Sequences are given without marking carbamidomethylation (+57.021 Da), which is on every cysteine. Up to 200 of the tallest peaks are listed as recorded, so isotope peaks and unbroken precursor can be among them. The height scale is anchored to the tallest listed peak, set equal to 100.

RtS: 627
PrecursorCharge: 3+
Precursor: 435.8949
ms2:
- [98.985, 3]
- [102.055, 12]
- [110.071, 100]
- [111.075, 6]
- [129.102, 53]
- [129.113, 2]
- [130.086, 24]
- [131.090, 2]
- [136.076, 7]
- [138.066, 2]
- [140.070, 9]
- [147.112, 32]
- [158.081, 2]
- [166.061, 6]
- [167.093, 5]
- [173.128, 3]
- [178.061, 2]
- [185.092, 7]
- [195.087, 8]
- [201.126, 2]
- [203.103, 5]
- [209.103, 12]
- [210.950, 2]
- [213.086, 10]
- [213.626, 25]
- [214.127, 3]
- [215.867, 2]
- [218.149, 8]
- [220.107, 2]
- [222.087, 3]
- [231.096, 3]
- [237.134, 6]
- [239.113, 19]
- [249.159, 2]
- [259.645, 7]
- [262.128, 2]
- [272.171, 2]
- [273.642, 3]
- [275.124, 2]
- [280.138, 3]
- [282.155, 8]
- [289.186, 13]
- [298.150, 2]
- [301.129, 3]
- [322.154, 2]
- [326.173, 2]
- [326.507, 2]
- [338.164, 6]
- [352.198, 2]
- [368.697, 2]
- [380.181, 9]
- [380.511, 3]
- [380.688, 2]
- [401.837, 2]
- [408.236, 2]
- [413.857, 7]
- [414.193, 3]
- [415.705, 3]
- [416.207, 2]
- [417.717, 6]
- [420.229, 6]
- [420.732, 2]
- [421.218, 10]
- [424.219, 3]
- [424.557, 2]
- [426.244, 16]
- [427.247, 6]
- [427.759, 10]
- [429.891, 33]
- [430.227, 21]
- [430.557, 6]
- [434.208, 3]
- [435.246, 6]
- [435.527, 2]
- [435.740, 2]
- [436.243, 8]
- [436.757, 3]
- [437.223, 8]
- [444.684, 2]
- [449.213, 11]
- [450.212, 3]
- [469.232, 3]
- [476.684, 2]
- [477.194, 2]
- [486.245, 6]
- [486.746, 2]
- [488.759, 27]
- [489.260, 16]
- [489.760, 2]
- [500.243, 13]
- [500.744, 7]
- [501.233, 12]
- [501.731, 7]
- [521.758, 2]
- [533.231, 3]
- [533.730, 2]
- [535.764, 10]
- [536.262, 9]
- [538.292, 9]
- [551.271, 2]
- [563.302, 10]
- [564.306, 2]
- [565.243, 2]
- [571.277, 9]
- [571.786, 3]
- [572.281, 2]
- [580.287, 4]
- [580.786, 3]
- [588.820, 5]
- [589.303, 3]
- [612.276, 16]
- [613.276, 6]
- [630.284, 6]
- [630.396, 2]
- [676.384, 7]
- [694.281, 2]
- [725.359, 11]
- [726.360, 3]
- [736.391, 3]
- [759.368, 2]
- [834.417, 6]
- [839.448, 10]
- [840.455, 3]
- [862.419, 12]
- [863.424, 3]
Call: ETVHYLHHAAK
Probability: 99%
Next best: none found
Calculated monoisotopic mass: 1304.6626 Da
Precursor error: +0.2 ppm
Explained intensity: 71%
Cleavages seen: 10 of 10
Source protein: Adenylosuccinate synthetase (100116750, A0A7M7G2D9)
Measured neutral mass: 1304.663 Da
Order taken from the database: none
Ion assignments:
  147.112 y1
  218.149 y2
  289.186 y3
  426.244 y4
  213.626 y4++
  563.302 y5
  282.155 y5++
  676.384 y6
  839.448 y7
  420.229 y7++
  488.759 y8++
  326.173 y8+++
  538.292 y9++
  588.820 y10++
  231.096 b2
  630.284 b5
  580.287 b10++
  129.102 y1-H2O
  130.086 y1-NH3
  201.126 y2-NH3
  408.236 y4-H2O
  273.642 y5-NH3++
  213.086 b2-H2O
  449.213 b4-H2O
  612.276 b5-H2O
  725.359 b6-H2O
  862.419 b7-H2O
  500.243 b8-H2O++
  535.764 b9-H2O++
  571.277 b10-H2O++
  102.055 a1
  203.103 a2
  429.891 parent-H2O+++
  209.103 internal HA
  237.134 internal VH
  275.124 internal HH
  280.138 internal HAA
  301.129 internal HY
  551.271 internal HYLH
  110.071 H immonium
  136.076 Y immonium
  111.075 H immonium iso1
  131.090 y1-NH3 iso1
  214.127 y4++ iso1
  326.507 y8+++ iso1
  420.732 y7++ iso1
  427.247 y4 iso1
  430.227 parent-H2O+++ iso1
  430.557 parent-H2O+++ iso2
  450.212 b4-H2O iso1
  489.260 y8++ iso1
  489.760 y8++ iso2
  500.744 b8-H2O++ iso1
  536.262 b9-H2O++ iso1
  564.306 y5 iso1
  580.786 b10++ iso1
  613.276 b5-H2O iso1
  726.360 b6-H2O iso1
  840.455 y7 iso1
  863.424 b7-H2O iso1

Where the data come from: Taxonomy: Nasonia vitripennis. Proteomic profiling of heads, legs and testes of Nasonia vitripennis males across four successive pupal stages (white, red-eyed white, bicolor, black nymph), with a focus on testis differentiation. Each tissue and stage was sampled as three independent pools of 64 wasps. Digestion protease: trypsin. MS used: Q Exactive HF.